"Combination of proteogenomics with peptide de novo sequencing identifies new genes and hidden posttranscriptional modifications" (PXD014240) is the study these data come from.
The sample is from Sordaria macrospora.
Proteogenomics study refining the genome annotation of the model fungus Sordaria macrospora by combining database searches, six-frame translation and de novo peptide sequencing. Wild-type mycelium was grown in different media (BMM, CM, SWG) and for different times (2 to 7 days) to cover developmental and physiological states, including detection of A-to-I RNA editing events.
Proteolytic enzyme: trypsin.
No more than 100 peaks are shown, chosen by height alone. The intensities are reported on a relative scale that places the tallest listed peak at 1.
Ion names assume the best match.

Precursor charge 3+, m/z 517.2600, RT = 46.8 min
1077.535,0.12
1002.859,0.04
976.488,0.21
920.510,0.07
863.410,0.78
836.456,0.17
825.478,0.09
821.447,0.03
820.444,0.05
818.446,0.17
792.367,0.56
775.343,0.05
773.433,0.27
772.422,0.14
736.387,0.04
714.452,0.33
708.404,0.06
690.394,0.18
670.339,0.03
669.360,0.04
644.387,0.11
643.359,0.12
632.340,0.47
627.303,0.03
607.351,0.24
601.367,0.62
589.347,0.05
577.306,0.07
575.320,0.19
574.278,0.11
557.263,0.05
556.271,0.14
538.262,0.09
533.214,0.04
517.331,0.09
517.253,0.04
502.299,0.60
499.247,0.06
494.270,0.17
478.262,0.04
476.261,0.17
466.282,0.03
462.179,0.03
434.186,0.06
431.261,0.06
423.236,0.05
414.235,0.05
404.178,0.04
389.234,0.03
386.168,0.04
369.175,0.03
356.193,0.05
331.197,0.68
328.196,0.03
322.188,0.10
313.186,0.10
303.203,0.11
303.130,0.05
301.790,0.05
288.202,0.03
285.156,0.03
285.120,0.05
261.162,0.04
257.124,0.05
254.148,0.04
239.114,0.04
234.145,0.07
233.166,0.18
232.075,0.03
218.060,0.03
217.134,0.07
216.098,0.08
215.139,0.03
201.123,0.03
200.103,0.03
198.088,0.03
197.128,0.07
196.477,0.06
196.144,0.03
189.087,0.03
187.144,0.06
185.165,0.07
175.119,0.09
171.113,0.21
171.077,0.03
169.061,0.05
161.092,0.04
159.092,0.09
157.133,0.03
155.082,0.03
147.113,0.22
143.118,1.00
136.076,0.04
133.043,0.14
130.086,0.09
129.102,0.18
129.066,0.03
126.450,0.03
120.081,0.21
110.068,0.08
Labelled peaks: 120.081 immonium F, 129.102 y1-H2O, 130.086 y1-NH3, 133.043 immonium C(cam), 143.118 a2, 147.113 y1, 155.082 int GP, 161.092 int TS-CO, 171.077 int TS-H2O, 171.113 b2, 187.144 int IT-CO, 189.087 int TS, 197.128 int IT-H2O, 198.088 int NT-H2O, 215.139 int IT, 216.098 int NT, 218.060 int C[Carbamidomethyl]G, 232.075 int AC[Carbamidomethyl], 234.145 y2, 254.148 b3-H2O, 285.120 int TSN-H2O, 303.130 int TSN, 313.186 y3-H2O, 331.197 y3, 404.178 int TSNT, 462.179 int C[Carbamidomethyl]GPF, 478.262 y4, 556.271 b6-H2O, 557.263 b6-NH3, 574.278 b6, 575.320 y5, 632.340 y6, 669.360 b7-H2O, 670.339 b7-NH3, 775.343 y7-NH3, 792.367 y7, 863.410 y8, 976.488 y9, 1077.535 y10
Plausible peptides:
#1 GITSNTLAC[Carbamidomethyl]GPFPSK - 0.99
PTMs: carbamidomethylation on C9 | Chemical formula: C67H108N18O22S | Bond coverage: 11 of 14 | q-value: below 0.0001 | From protein: Ketoreductase domain-containing protein (SMACR_08374, A0A8S8ZRU2) | Taxon: Sordaria macrospora | Order taken from the database: G1-I2, T3-N5
Likely also present: ALHTALTQIVAQGVK (3+), giving 303.203 y3, 322.188 b3, 423.236 b4, 431.261 y4, 494.270 b5, 502.299 y5, 601.367 y6, 607.351 b6, 708.404 b7, 714.452 y7, 836.456 b8